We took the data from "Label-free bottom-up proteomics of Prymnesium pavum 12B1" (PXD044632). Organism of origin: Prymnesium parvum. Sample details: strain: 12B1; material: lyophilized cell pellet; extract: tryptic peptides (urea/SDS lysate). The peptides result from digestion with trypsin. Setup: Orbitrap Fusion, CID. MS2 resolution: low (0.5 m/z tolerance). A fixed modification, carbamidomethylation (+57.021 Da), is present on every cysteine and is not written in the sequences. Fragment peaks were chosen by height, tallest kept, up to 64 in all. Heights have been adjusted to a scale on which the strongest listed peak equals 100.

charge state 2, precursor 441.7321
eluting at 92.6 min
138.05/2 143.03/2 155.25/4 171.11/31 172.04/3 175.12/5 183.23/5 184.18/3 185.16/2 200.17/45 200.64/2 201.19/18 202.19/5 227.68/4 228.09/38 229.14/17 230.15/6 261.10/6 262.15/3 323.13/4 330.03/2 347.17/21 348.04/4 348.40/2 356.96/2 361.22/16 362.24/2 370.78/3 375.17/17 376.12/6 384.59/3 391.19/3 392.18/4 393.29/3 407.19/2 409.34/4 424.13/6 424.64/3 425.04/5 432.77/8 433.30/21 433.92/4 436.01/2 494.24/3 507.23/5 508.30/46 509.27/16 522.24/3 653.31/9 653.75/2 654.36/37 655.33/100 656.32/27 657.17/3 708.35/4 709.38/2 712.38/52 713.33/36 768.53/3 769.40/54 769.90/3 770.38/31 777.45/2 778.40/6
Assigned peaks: {"175.12": "y1 +R", "361.22": "y2 +W", "508.30": "y3 +F", "655.33": "y4 +F", "712.38": "y5 +G", "769.40": "y6 +G", "171.11": "b2 +IG", "228.09": "b3 +G", "375.17": "b4 +F", "522.24": "b5 +F", "708.35": "b6 +W", "143.03": "a2", "200.17": "a3", "347.17": "a4", "494.24": "a5", "432.77": "prec-H2O 2+", "362.24": "y2 isotope", "376.12": "b4 isotope", "509.27": "y3 isotope", "656.32": "y4 isotope", "709.38": "b6 isotope"}
Match: IGGFFWR (0.99)
Modifications: none | Explained intensity: 63% | Bond coverage: 6 of 6 | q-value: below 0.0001 | Protein match: Calcineurin-like phosphoesterase domain-containing protein (AB1Y20_015068, A0AB34JXC5)